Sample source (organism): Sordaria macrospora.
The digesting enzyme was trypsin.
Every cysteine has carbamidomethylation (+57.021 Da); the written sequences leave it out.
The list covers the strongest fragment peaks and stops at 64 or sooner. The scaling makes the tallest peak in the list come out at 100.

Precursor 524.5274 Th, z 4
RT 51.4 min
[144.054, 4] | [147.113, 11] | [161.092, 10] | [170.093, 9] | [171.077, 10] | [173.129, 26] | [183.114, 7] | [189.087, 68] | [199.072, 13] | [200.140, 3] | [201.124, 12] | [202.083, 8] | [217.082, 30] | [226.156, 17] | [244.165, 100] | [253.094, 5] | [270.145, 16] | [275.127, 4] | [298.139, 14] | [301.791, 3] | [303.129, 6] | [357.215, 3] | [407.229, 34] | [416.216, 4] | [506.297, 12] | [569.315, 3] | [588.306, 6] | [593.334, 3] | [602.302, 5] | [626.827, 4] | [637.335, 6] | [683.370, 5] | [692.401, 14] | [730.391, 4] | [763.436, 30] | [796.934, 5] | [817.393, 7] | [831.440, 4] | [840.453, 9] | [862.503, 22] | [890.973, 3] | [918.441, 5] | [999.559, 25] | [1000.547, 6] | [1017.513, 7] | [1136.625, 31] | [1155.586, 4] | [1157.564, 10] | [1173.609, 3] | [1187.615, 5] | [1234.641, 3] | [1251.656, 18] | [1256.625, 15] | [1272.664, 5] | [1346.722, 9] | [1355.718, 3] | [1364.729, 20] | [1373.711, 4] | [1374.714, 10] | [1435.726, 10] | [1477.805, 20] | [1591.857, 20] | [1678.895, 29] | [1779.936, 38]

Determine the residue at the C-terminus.
K = lysine.

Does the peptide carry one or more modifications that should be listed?
None.

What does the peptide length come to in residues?
19 residues long.

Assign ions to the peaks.
147.11  y1
173.13  internal TV-CO
183.11  internal TV-H2O
189.09  a2
199.07  b2-H2O
201.12  internal TV
202.08  internal SN
217.08  b2
226.16  y2-H2O
244.17  y2
253.09  internal DH
275.13  internal HH
298.14  b3-H2O
303.13  internal TSN
357.22  internal VASV
407.23  y3
416.22  internal TSNL
506.30  y4
692.40  y6
763.44  y7
831.44  y15-NH3^2
862.50  y8
999.56  y9
1136.63  y10
1251.66  y11
1346.72  y12-H2O
1364.73  y12
1477.81  y13
1591.86  y14
1678.90  y15
1779.94  y16

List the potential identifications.
DTVTSNLLDHHVASVVYPK
Match probability: 99%

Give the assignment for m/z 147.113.
mz=147.113; ion=y1; description=the last residue (K), charge 1+

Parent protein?
DUF676 domain-containing protein (SMACR_07853, A0A8S8ZFI6), residues 30 to 48.

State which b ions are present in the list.
b2.